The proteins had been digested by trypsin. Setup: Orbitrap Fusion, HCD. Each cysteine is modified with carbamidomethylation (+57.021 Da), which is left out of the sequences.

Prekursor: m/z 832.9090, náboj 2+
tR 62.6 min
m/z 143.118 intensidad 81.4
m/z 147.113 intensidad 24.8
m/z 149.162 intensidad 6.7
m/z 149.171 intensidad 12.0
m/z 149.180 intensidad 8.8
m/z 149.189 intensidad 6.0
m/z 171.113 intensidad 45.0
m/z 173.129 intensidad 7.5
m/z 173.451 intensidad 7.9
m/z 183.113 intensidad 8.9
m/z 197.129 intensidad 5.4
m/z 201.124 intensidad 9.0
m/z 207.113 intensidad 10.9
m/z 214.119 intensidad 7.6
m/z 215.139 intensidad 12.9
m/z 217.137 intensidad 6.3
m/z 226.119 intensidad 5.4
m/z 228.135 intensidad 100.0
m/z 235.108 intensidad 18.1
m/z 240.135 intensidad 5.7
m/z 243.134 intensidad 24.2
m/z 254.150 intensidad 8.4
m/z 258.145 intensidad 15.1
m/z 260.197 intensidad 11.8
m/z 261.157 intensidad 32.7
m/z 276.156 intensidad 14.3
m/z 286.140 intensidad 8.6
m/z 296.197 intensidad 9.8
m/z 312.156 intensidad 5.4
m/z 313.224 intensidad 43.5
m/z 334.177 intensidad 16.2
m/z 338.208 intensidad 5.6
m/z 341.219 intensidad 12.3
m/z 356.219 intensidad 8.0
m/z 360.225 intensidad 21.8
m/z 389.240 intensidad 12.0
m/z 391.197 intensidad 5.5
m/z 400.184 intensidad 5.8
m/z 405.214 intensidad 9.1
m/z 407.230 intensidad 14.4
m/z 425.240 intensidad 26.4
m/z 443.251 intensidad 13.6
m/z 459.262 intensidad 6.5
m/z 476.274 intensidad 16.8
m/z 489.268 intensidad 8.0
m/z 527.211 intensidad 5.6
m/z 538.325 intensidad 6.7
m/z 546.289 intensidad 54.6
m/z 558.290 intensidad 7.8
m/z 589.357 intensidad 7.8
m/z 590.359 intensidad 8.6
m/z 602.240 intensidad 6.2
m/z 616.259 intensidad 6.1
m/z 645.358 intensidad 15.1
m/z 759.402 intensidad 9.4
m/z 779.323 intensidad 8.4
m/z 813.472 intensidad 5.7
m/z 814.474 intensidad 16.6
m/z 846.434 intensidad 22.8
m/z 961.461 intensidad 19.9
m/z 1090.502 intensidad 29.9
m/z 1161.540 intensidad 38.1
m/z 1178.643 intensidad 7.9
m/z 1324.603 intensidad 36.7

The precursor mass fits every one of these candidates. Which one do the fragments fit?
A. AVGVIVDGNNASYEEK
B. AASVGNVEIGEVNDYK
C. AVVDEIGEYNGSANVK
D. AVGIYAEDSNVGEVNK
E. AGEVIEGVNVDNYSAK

AVGIYAEDSNVGEVNK, labeled D.

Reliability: almost certain
Annotation: {"143.118": "a2", "147.113": "y1", "171.113": "b2", "207.113": "internal YA-CO", "214.119": "internal NV", "228.135": "b3", "235.108": "internal YA", "261.157": "y2", "286.140": "internal VGE", "313.224": "a4", "334.177": "internal GIY", "341.219": "b4", "360.225": "y3", "400.184": "internal NVGE", "405.214": "internal GIYA", "489.268": "y4", "546.289": "y5", "645.358": "y6", "759.402": "y7", "846.434": "y8", "961.461": "y9", "1090.502": "y10", "1161.540": "y11", "1324.603": "y12"}